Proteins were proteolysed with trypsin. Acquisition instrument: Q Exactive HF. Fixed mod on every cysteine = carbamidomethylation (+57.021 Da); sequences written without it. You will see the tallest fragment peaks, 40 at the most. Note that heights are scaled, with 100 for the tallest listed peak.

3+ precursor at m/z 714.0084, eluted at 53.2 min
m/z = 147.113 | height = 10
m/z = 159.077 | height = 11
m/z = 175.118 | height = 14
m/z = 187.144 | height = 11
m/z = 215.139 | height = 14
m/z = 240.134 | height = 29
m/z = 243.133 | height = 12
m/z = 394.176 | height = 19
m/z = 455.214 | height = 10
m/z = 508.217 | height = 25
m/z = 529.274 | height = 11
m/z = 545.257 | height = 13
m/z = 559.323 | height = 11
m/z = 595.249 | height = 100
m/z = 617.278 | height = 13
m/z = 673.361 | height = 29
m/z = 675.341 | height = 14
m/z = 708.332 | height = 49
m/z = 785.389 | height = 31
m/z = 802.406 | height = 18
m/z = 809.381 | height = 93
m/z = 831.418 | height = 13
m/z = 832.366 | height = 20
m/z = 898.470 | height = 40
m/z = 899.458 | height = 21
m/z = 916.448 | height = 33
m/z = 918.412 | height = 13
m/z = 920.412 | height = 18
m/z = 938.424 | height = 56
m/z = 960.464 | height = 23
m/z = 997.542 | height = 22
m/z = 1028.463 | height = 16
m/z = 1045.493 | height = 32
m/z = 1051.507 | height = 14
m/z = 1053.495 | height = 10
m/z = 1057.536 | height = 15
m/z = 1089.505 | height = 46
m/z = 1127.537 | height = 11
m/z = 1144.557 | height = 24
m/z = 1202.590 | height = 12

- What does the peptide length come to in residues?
  19 residues long.

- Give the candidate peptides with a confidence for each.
  ASVSQKTEEELETLSNCSK
Assignment confidence: 99%

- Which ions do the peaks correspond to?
  147.113 y1, 159.077 b2, 187.144 TL-CO internal, 215.139 TL internal, 240.134 b3-H2O, 243.133 EL internal, 394.176 y3, 508.217 y4, 545.257 b10++, 595.249 y5, 708.332 y6, 809.381 y7, 831.418 b8, 920.412 y8-H2O, 938.424 y8, 960.464 b9, 1051.507 y9, 1089.505 b10, 1202.590 b11